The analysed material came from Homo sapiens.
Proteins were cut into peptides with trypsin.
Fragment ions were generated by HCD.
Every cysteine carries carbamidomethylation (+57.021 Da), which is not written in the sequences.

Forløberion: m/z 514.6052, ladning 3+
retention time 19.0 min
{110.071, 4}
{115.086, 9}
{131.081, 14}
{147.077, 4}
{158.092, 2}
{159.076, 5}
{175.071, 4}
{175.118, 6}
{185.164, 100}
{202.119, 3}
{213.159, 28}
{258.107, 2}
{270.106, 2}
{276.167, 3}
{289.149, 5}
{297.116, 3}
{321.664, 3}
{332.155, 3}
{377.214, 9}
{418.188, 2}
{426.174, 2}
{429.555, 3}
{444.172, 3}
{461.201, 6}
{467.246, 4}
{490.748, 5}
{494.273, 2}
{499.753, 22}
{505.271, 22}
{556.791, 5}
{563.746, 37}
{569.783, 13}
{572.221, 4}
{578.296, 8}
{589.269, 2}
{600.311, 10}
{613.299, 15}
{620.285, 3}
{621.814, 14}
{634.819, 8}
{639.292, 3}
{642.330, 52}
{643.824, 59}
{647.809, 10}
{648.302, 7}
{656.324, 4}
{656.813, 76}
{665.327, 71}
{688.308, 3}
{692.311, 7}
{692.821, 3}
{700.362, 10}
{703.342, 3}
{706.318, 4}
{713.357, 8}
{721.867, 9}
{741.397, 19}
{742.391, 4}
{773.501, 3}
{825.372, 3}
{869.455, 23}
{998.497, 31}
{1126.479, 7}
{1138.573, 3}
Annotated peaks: y1 (175.12), y2 (276.17), y3 (377.21), y4 (505.27), y5 (642.33), y6 (741.40), y7 (869.46), y8 (998.50), y8²⁺ (499.75), y9²⁺ (578.30), y10²⁺ (621.81), y11²⁺ (665.33), y12²⁺ (721.87), b2 (213.16), y1-NH3 (158.09), y8-H2O²⁺ (490.75), y9-NH3²⁺ (569.78), y10-NH3²⁺ (613.30), y11-NH3²⁺ (656.81), y12-NH3²⁺ (713.36), b6-NH3 (656.32), a2 (185.16), internal SS-CO (147.08), internal SS (175.07), internal EQ (258.11), internal SSR(+0.98) (332.16), internal SSR(+0.98)E (461.20), immonium H (110.07)
Proposed sequence: VISSR(+0.98)EQVHQTTR (confident)
Modifications: citrullination on R5; Calculated mass: 1540.7958 Da; Precursor error: -1.3 ppm; Share of listed intensity explained: 69%; Cleavages seen: 12 of 12; Protein match: Keratin, type I cytoskeletal 17 (KRT17, Q04695); Protein positions: 420-432